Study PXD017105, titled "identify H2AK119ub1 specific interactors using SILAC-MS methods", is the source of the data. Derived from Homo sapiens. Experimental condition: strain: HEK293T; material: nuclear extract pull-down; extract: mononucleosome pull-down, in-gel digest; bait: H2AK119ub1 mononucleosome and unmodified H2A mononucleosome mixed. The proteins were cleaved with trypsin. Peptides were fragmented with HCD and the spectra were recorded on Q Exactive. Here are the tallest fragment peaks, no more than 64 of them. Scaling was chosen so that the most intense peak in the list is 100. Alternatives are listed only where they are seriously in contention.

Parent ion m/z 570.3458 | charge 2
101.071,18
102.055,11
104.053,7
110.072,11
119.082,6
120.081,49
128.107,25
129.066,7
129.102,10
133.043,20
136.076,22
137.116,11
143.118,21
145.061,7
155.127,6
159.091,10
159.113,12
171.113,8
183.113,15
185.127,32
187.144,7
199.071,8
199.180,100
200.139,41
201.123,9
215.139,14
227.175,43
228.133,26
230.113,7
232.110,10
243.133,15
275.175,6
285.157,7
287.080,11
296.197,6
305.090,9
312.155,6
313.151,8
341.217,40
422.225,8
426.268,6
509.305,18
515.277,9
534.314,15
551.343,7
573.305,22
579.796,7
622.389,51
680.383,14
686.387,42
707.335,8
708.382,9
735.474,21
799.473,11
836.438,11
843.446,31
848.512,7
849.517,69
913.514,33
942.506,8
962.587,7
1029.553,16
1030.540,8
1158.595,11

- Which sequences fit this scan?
  LLNILM[+15.9949]QLR[+10.0083]
Reliability: 0.99

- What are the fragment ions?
  101.071 Q immonium
104.053 M immonium
185.127 y1
199.180 a2
227.175 b2
341.217 b3
426.268 y3
509.305 y4-CH4SO
573.305 y4
622.389 y5-CH4SO
686.387 y5
735.474 y6-CH4SO
799.473 y6
849.517 y7-CH4SO
913.514 y7

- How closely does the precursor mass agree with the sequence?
  The error is -0.1 ppm relative to the theoretical m/z of 570.3459.

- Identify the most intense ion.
  The signal at m/z 199.180 corresponds to a2, namely the first 2 residues (LL), charge 1+, minus CO.